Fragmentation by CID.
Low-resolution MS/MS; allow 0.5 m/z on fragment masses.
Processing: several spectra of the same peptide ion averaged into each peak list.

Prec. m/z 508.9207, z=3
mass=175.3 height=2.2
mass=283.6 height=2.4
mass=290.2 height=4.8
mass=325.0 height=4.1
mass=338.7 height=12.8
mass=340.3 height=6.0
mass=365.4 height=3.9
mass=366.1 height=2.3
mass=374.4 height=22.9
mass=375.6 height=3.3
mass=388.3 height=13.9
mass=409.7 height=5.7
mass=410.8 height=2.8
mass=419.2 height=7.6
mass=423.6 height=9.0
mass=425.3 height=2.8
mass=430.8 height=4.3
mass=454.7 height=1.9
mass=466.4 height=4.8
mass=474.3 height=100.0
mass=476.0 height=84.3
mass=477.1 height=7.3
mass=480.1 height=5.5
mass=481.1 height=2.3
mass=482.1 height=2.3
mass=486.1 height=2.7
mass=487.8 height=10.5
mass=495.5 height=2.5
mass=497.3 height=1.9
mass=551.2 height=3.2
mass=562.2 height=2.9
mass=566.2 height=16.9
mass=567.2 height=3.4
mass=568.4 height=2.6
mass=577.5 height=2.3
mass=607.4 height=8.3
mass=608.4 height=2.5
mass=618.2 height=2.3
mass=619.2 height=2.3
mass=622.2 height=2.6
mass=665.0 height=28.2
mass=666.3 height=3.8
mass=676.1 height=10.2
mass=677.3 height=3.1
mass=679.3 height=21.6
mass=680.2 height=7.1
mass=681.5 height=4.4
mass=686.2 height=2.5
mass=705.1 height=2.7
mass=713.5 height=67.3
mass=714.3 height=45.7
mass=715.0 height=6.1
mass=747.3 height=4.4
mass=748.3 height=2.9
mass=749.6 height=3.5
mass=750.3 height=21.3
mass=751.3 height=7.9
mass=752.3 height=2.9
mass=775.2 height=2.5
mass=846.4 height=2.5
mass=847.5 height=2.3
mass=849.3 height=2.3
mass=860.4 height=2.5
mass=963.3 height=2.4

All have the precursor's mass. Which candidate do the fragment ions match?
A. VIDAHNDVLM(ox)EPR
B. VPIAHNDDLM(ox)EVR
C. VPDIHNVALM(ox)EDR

Candidate C.

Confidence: 0.99
Explained peaks:
290.2,y2
419.2,y3
566.2,y4
679.3,y5
750.3,y6
849.3,y7
607.4,y10++
665.0,y11++
713.5,y12++
476.0,y12+++
562.2,b5
338.7,b6++
388.3,b7++
846.4,b8
423.6,b8++
676.1,b12++
567.2,y4 isotope
680.2,y5 isotope
751.3,y6 isotope